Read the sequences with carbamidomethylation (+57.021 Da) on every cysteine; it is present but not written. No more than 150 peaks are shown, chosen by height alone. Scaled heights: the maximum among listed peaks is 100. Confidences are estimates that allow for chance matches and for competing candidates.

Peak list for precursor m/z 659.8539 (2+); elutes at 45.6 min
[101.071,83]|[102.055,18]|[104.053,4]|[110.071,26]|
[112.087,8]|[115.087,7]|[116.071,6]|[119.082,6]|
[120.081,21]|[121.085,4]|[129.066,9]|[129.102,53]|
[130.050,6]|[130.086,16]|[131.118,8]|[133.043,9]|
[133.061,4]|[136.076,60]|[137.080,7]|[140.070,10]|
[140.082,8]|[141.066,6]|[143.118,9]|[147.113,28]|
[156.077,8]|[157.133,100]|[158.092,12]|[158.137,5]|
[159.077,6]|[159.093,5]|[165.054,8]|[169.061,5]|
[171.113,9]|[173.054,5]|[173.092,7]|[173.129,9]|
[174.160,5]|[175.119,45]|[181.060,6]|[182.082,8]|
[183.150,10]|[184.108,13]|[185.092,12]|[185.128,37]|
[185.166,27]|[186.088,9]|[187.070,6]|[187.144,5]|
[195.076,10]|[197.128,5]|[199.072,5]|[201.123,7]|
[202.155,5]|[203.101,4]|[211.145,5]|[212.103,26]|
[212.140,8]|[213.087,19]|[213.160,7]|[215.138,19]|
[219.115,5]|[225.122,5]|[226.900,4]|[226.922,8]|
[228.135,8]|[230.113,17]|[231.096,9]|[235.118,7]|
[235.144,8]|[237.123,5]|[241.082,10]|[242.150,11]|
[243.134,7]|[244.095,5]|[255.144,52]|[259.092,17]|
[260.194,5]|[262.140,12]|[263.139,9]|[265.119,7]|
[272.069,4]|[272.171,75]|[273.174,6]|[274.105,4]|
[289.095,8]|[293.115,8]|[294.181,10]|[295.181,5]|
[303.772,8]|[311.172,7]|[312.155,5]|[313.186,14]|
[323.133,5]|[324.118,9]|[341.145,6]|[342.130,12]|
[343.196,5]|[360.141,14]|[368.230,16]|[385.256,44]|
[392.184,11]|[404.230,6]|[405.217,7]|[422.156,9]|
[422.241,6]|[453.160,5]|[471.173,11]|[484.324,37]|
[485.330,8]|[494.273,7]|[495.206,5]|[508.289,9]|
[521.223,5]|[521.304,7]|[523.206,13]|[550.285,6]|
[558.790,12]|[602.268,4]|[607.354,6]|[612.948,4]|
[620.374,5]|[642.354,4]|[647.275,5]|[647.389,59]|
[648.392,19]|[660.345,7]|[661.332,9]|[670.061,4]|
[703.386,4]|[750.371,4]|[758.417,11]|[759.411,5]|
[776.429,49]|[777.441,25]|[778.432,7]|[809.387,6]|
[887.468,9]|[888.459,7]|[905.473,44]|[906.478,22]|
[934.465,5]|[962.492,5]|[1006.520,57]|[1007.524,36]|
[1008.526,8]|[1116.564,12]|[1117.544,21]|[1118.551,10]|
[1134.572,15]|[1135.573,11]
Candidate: ALQTEEYVLPR
Estimated confidence: 0.99
Alternative assignments: none in contention
PTMs: none
Monoisotopic mass: 1317.6929 Da
Precursor mass error: +0.3 ppm
Share of listed intensity explained: 63%
Source protein: Glutamine-dependent NAD(+) synthetase (Nadsyn, Q9VYA0)
Species: Drosophila melanogaster
Marked peaks: 101.071 is Q immonium; 102.055 is E immonium; 112.087 is R-NH3 immonium; 136.076 is Y immonium; 137.080 is Y immonium isotope; 157.133 is a2; 158.092 is y1-NH3; 158.137 is a2 isotope; 175.119 is y1; 183.150 is LP-CO internal; 185.128 is b2; 185.166 is VL-CO internal; 203.101 is TE-CO internal; 211.145 is LP internal; 212.103 is QT-H2O internal; 213.087 is TE-H2O internal; 213.160 is VL internal; 230.113 is QT internal; 231.096 is TE internal; 235.144 is YV-CO internal; 241.082 is EE-H2O internal; 242.150 is LQ internal; 255.144 is y2-NH3; 259.092 is EE internal; 263.139 is YV internal; 265.119 is EY-CO internal; 272.171 is y2; 273.174 is y2 isotope; 293.115 is EY internal; 313.186 is b3; 342.130 is TEE-H2O internal; 343.196 is LQT internal; 360.141 is TEE internal; 368.230 is y3-NH3; 385.256 is y3; 392.184 is EYV internal; 422.156 is EEY internal; 484.324 is y4; 485.330 is y4 isotope; 521.223 is EEYV internal; 523.206 is TEEY internal; 558.790 is y9-H2O++; 647.389 is y5; 648.392 is y5 isotope; 758.417 is y6-H2O; 776.429 is y6; 887.468 is y7-H2O; 905.473 is y7; 906.478 is y7 isotope; 1006.520 is y8; 1007.524 is y8 isotope; 1008.526 is y8 2nd isotope; 1116.564 is y9-H2O; 1117.544 is y9-NH3; 1118.551 is y9-NH3 isotope; 1134.572 is y9; 1135.573 is y9 isotope

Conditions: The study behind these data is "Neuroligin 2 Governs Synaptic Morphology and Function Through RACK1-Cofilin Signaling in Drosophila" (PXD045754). Derived from Drosophila melanogaster. The sample: extract: affinity pull-down. The peptides come from proteins digested with trypsin. Acquisition: HCD on Q Exactive.